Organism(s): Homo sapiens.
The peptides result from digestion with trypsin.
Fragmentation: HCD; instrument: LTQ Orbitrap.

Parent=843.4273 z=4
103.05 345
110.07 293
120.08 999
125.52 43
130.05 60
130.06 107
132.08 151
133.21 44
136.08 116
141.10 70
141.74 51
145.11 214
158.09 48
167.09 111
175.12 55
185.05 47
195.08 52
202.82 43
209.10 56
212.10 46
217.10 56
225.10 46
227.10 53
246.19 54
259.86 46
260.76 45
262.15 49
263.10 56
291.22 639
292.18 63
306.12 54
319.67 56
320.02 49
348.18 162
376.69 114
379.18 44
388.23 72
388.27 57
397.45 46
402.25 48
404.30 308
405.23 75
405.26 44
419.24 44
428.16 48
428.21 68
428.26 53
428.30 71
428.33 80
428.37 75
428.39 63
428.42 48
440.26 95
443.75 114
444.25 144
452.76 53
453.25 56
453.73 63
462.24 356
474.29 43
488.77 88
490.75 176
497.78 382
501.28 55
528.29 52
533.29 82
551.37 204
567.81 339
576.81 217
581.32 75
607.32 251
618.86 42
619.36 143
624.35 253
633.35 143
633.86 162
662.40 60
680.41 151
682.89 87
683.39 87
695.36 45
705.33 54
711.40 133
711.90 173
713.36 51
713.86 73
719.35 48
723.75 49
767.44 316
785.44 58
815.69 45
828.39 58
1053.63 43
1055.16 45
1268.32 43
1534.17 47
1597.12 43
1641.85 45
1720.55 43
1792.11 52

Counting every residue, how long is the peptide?
26 residues long.

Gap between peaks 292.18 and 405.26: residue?
They sit 113.08 apart, and that matches leucine or isoleucine (L/I) (residue mass 113.08).

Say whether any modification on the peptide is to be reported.
Yes, an iTRAQ 4-plex tag on the N-terminus, an iTRAQ 4-plex tag on K5 and an iTRAQ 4-plex tag on K26.

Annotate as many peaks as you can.
y1 +K[iTRAQ4plex] (291.22), y2 +L (404.30), y3 +F (551.37), y4 +E (680.41), y5 +S (767.44), y6 2+ +H (452.76), y11 2+ (713.36), y13 2+ +DD (828.39), b1 +[iTRAQ4plex]-F (292.18), b2 +I (405.26), b4 +SD (607.32), b5 2+ +K[iTRAQ4plex] (440.26), b6 2+ +D (497.78), b7 2+ +A (533.29), b8 2+ +S (576.81), b9 2+ +I (633.35), b10 2+ +V (682.89), b11 2+ +G (711.40), y4-H2O (662.40), y6-H2O 2+ (443.75), b3-H2O (474.29), b6-H2O 2+ (488.77), b8-H2O 2+ (567.81), b9-H2O 2+ (624.35), internal AH (209.10), internal HS (225.10), internal FD (263.10), internal DK[iTRAQ4plex] (388.23), immonium H (110.07), immonium F (120.08), whole tag (145.11), y6 2+ isotope (453.25), b9 2+ isotope (633.86), b10 2+ isotope (683.39), b11 2+ isotope (711.90), y11 2+ isotope (713.86)

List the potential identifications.
* [iTRAQ4plex]-FISDK[iTRAQ4plex]DASIVGFFDDSFSEAHSEFLK[iTRAQ4plex], 99%